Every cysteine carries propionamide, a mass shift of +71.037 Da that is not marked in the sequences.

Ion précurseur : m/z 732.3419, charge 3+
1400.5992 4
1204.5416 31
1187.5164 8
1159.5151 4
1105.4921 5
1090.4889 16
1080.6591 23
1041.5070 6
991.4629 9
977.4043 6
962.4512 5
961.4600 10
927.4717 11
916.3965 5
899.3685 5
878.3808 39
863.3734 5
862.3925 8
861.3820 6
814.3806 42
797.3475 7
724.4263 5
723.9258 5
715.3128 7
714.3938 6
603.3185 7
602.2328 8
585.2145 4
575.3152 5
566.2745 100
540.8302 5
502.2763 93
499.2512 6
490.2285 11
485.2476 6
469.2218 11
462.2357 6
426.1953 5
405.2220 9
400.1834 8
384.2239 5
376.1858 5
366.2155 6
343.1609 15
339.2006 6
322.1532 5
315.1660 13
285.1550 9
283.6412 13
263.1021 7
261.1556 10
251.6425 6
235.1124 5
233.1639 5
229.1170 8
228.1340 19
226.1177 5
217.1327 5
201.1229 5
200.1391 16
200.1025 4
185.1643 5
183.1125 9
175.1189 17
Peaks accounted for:
175.1189 y1
200.1391 a3
201.1229 int LD-CO
226.1177 int QP
228.1340 b3
229.1170 int LD
235.1124 y3++
251.6425 y4-CH4SO++
263.1021 int DF
283.6412 y4++
315.1660 a4
322.1532 y2
343.1609 b4
376.1858 int LDF
405.2220 y3-CH4SO
426.1953 int IN[Ammonia-loss]SQ
462.2357 a5
469.2218 y3
490.2285 b5
502.2763 y4-CH4SO
566.2745 y4
575.3152 a6
603.3185 b6
814.3806 y7-CH4SO
878.3808 y7
927.4717 y8-CH4SO
961.4600 b9
991.4629 y8
1041.5070 y9-CH4SO
1187.5164 b11-NH3
1204.5416 b11
1400.5992 y12-CH4SO
Matches:
  GGLDFLKDDENIN[Ammonia-loss]SQPFM[Oxidation]R	tentative, 50%
  GGLDFLKDDENINSQ[Ammonia-loss]PFM[Oxidation]R	doubtful, 20%
Precursor neutral mass: 2194.004 Da

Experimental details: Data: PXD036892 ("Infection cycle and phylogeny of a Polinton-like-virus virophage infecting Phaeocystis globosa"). Experimental condition: method: Q Exactive HF. The proteins underwent trypsin digestion. Fragmentation: HCD.